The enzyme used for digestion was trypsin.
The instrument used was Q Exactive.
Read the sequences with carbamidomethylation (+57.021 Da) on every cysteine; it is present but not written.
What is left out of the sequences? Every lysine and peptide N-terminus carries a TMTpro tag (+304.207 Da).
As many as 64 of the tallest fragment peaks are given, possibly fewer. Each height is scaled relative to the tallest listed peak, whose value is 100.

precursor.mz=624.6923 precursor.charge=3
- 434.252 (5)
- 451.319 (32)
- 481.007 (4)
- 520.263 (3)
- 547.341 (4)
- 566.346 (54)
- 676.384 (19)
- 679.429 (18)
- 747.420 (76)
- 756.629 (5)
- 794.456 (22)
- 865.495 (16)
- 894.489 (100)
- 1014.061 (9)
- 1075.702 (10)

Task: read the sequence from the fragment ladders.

Given a precursor m/z of 624.6923 and a charge of 3+, the neutral mass equals 1871.055 Da.

The y ladder begins at 19.018 (water plus a proton) and is read from the C-terminus:
y1 451.319: +432.301 = K(+304.21)
y2 566.346: +115.027 = D
y3 679.429: +113.083 = L/I
y4 794.456: +115.027 = D
y5 865.495: +71.039 = A
Intact peptide (MH+) less the final y ion: 1006.57 = a gap, not read here

The b series goes from the N-terminus, and its starting value is a proton (1.007):
b1 434.252: +433.245 = E with the terminal +304.21
b2 547.341: +113.089 = L/I
b3 676.384: +129.043 = E
b4 747.420: +71.036 = A
b5 894.489: +147.069 = F

Between the cleavages of b 894.489 and y 865.495, by the precursor mass: 113.09 = L/I

Record: peptide ELEAFIADLDK, matched; mass 1871.054 Da, calculated. The masses do not tell L from I, so that choice is not read from the ladders.

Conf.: 0.99
Peaks accounted for:
* 451.319 = y1
* 566.346 = y2
* 679.429 = y3
* 794.456 = y4
* 865.495 = y5
* 434.252 = b1
* 547.341 = b2
* 676.384 = b3
* 747.420 = b4
* 894.489 = b5